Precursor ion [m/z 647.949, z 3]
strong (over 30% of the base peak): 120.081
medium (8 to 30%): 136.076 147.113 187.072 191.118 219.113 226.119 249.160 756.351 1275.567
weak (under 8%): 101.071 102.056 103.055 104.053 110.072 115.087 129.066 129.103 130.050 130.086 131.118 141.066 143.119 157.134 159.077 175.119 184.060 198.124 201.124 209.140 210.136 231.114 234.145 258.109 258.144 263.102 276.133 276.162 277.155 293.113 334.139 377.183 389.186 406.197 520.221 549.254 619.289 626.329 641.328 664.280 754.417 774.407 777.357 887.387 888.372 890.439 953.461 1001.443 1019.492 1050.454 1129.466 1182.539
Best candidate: FAGEFDPQYMHVDEEK
Assignment confidence: 99%
Mods: none | Molecular formula: C87H120N20O29S | Calculated monoisotopic mass: 1940.8251 Da | Intensity explained: 74% | Bond coverage: 9 of 15 | Protein match: Uncharacterized protein YdeM (ydeM, P96670) | Location: 27-42 | Measured neutral mass: 1940.825 Da
Assignments: 147.113 y1, 520.221 y4, 619.289 y5, 756.351 y6, 887.387 y7, 1050.454 y8, 1275.567 y10, 219.113 b2, 276.133 b3, 129.103 y1-H2O, 130.086 y1-NH3, 258.144 y2-H2O, 191.118 a2, 129.066 internal-AG, 159.077 internal-GE-CO, 187.072 internal-GE, 198.124 internal-PQ-CO, 226.119 internal-PQ, 258.109 internal-AGE, 263.102 internal-FD, 334.139 internal-GEF, 101.071 imm. Q, 102.056 imm. E, 104.053 imm. M, 110.072 imm. H, 120.081 imm. F, 136.076 imm. Y

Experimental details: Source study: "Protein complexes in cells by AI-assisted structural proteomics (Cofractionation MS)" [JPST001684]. Taxonomy: Bacillus subtilis subsp. subtilis str. 168. The sample: strain: 168. The proteins were cleaved with trypsin. For these measurements the instrument was Q Exactive.